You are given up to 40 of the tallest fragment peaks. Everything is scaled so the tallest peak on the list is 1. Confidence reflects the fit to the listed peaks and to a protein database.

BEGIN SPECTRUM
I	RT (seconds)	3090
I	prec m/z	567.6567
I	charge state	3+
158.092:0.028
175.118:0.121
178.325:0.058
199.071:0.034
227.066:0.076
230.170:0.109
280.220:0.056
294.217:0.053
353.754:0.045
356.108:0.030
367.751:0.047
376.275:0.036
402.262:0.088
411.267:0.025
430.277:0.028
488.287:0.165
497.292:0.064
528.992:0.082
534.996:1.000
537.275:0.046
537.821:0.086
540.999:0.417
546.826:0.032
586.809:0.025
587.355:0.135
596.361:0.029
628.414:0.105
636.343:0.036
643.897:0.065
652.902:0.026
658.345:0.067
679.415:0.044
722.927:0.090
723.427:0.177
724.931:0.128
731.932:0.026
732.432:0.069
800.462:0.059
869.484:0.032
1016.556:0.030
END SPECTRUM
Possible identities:
1) [TMT6plex]-K[TMT6plex]FS[Phospho]GDVVLAAR (0.99)
Mods: a TMT 6/10/11-plex tag on the N-terminus, a TMT 6/10/11-plex tag on K1 and phosphorylation on S3
Elemental formula: C68[13C]8H128N17[15N]2O22P
Calculated monoisotopic mass: 1699.9428 Da
Share of listed intensity explained: 60%
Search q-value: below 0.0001
Source protein: Carbonyl reductase [NADPH] 1 (Cbr1, P48758)
Organism: Mus musculus
Stretches of unproven order: G4-D5, L8-A10
Labelled peaks:
158.092	y1-NH3
175.118	y1
230.170	tag ion
294.217	b1^2
367.751	b2^2
402.262	b3-H3PO4^2
430.277	y4
488.287	b5-H3PO4^2
534.996	parent-H3PO4^3
537.275	b5^2
537.821	b6-H3PO4^2
586.809	b6^2
587.355	b7-H3PO4^2
628.414	y6
636.343	b7^2
643.897	b8-H3PO4^2
679.415	b9-H3PO4^2
800.462	y8
869.484	y9-H3PO4
1016.556	y10-H3PO4

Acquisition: Taxonomy: Mus musculus. Sample conditions: strain: C57BL/6J; material: quadriceps muscle; extract: TiO2 phosphopeptide enrichment (acetyl-lysine flow-through); sex: male; mixed groups: young, aged, aged + Corylin, pooled reference. Protein digestion was performed with trypsin. Instrument of acquisition: Orbitrap Fusion Lumos.